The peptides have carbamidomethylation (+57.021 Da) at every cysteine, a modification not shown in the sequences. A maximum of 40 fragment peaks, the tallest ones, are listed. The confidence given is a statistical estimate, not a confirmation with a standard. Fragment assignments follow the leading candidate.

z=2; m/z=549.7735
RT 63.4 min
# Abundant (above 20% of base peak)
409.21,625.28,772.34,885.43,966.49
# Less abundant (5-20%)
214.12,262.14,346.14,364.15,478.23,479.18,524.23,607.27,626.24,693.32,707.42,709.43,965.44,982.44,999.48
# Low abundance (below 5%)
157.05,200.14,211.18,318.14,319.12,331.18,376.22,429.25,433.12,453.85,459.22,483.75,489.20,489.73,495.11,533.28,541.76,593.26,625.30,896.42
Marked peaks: {"y2+": 262.14, "y3+": 409.21, "y4+": 524.23, "y5+": 625.28, "y6+": 772.34, "y7+": 885.43, "y8+": 999.48, "b2+": 214.12, "y5-H2O+": 607.27, "y8-NH3+": 982.44, "int FTD-H2O": 346.14, "int FTD": 364.15, "int TDFD": 479.18}
Proposed peptides:
#1 VNLFTDFDK	99%
Modifications: none
Chemical formula: C51H75N11O16
Calculated mass: 1097.5393 Da
Precursor error: -6.3 ppm
Matched intensity: 69%
Cleavages seen: 7 of 8
From protein: Eukaryotic translation initiation factor 3 subunit B (EIF3B, A7MB16)
Protein positions: 235-243
Species: Bos taurus
Precursor neutral mass: 1097.532 Da

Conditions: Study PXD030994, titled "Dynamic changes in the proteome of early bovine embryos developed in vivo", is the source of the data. This one is from Bos taurus. The peptides come from proteins digested with trypsin. Spectrometer: timsTOF Pro.